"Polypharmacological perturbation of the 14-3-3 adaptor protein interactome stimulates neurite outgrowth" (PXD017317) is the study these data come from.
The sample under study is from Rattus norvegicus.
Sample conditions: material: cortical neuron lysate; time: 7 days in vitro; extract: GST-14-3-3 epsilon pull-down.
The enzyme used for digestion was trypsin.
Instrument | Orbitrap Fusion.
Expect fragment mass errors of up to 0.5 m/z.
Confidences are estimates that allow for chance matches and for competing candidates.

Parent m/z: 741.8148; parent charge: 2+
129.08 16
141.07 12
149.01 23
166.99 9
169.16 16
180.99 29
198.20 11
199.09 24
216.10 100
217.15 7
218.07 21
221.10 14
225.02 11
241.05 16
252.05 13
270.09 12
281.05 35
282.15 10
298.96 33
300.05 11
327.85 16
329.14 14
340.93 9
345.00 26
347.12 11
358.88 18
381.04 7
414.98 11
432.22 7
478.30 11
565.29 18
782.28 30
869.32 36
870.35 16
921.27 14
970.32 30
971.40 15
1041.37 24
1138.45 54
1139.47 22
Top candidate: SQEPATSGC(cam)SMEAK (confidence 99%)
PTMs: carbamidomethylation on C9
Calculated mass: 1481.6126 Da
Precursor error: +1.6 ppm
Share of listed intensity explained: 59%
Bonds covered: 10 of 13
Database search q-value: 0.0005
Order not shown by the fragments: S1-Q2, G8-C9, A13-K14
Assignments: 216.10: b2, 1138.45: y11, 869.32: y8, 782.28: y7, 970.32: y9, 345.00: b3, 199.09: b2-NH3, 1041.37: y10, 1139.47: y11 isotope, 218.07: y2, 565.29: y5, 129.08: y1-H2O, 870.35: y8 isotope, 971.40: y9 isotope, 329.14: y3-H2O, 478.30: y4, 347.12: y3, 198.20: b2-H2O